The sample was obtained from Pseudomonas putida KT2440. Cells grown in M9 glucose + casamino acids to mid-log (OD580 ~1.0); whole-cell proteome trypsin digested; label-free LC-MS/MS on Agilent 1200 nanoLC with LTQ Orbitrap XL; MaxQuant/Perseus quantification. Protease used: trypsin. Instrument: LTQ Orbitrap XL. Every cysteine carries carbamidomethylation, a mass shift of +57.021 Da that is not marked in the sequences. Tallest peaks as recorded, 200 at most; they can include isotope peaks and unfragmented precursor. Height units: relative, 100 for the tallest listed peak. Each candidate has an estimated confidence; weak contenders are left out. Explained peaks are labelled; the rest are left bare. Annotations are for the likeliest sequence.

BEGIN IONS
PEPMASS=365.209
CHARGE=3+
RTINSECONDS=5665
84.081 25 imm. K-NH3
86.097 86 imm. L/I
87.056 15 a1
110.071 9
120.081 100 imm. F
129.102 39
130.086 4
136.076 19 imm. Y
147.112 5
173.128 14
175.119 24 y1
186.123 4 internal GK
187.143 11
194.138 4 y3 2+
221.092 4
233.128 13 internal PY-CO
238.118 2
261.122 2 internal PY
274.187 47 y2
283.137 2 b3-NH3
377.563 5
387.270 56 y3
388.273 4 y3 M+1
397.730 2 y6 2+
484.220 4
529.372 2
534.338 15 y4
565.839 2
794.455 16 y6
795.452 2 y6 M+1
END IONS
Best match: NGKPYFLVR (99%)
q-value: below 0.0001; Source protein: DUF2782 domain-containing protein (PP_0122, Q88RK7); Position in protein: 61-69; Organism: Pseudomonas putida; Stretches of unproven order: N1-K3, P4-Y5